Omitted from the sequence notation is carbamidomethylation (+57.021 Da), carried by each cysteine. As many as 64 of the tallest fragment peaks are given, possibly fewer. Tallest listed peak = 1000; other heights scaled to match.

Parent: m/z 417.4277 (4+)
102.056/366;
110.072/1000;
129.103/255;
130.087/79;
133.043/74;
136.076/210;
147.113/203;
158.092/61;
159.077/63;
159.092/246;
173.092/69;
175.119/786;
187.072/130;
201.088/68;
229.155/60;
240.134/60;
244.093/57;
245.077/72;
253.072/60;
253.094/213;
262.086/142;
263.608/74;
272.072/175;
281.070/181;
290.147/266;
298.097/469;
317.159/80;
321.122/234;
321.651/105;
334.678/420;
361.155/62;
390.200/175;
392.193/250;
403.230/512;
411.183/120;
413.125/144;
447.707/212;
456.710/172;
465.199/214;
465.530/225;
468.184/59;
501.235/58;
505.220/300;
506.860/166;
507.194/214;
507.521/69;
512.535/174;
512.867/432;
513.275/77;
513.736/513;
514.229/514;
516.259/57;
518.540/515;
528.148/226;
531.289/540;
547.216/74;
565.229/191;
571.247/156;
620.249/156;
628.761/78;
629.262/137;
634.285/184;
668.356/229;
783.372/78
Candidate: LCHDN[+0.9840]NEDHQLDR (confidence 75%); or LCHDNN[+0.9840]EDHQLDR (confidence 20%)
Neutral mass: 1665.682 Da
Annotated peaks for the first candidate:
  102.056 immonium E
  110.072 immonium H
  133.043 immonium C(cam)
  158.092 y1-NH3
  175.119 y1
  244.093 int. NE
  245.077 int. ED
  253.094 int. HD
  263.608 b4(2+)
  290.147 y2
  298.097 int. CH
  321.122 b5(2+)
  334.678 y5(2+)
  392.193 y6(2+)
  403.230 y3
  411.183 b3
  413.125 int. CHD
  447.707 y7-H2O(2+)
  456.710 y7(2+)
  465.199 y11(3+)
  465.530 y11(3+) isotope
  505.220 y8-NH3(2+)
  513.275 y4-H2O
  513.736 y8(2+)
  518.540 y12(3+)
  528.148 int. CHDN[+0.9840]
  531.289 y4
  571.247 y9(2+)
  620.249 y10-NH3(2+)
  628.761 y10(2+)
  668.356 y5
  783.372 y6

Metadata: The material is from Homo sapiens. Recorded for this sample: material: colorectal tissue, microdissected cells (FFPE); clinical group: adenoma. Enzyme used for proteolysis: trypsin. The fragmentation method was HCD.